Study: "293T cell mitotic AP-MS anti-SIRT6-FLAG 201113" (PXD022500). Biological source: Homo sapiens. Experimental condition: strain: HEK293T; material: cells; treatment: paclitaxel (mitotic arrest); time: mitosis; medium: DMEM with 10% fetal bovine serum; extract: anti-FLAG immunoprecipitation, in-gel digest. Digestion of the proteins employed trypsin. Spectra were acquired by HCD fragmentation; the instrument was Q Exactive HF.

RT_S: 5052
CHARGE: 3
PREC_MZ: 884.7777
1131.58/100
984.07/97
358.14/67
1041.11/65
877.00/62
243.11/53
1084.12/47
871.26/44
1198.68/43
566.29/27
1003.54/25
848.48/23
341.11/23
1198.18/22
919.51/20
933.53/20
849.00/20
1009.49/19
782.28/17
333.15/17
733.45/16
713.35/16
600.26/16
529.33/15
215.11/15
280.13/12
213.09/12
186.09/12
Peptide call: NQEDLLSEFGQFLPDAN[+0.9840]SSVLLSK (0.90)
Modified residues: deamidation on N17
Formula: C117H182N28O42
Calculated monoisotopic mass: 2651.2966 Da
Error: +5.5 ppm
Intensity explained: 33%
Cleavages seen: 7 of 23
Source protein: Paired amphipathic helix protein Sin3a (SIN3A, Q96ST3)
Residues: 368-391
Organism: Homo sapiens
Observed mass: 2651.311 Da
Residues the ladder does not order: N1-Q2, E3-L5, S7-L13, P14-D15, S18-K24
Marked peaks: 215.11 = a2+ | 243.11 = b2+ | 333.15 = FGQ internal | 566.29 = y11++ | 600.26 = b5+ | 713.35 = b6+ | 733.45 = y7+ | 848.48 = y8+ | 919.51 = y9+ | 1131.58 = y11+